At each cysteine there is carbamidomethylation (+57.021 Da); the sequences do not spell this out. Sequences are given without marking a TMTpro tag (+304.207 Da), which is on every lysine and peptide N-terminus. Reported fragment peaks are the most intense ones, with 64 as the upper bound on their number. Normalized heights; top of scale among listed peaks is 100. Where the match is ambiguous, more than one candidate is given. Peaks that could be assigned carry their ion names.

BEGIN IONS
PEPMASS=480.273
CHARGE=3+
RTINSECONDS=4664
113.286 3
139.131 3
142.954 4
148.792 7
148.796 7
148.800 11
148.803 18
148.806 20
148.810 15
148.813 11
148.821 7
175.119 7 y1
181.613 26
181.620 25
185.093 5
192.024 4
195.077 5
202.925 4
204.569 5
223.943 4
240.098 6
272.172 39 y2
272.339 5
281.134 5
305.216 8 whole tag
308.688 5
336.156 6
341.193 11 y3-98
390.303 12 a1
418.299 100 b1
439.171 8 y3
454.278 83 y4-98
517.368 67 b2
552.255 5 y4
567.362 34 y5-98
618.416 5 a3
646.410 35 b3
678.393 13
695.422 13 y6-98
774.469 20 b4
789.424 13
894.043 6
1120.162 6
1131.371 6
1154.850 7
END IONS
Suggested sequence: LVEQLLS(+79.97)PR
Match confidence: very high
Theoretical neutral mass: 1437.7917 Da
Bonds covered: 8 of 8
Source protein: Septin (Gm49601, A0A338P6R8)
Observed mass: 1437.797 Da
Order not shown by the fragments: none

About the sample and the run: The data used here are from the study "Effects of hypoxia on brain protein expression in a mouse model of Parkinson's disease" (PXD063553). Sample: Mus musculus. The sample: strain: C57BL/6J; material: substantia nigra; extract: phosphopeptide enrichment (Fe-NTA); method: TMTpro multiplex, Orbitrap LC-MS/MS; mixed conditions: alpha-synuclein monomer or preformed fibril injection, normoxia (21% oxygen) or hypoxia (11% oxygen). Proteins were digested with trypsin. Peptide fragmentation: HCD.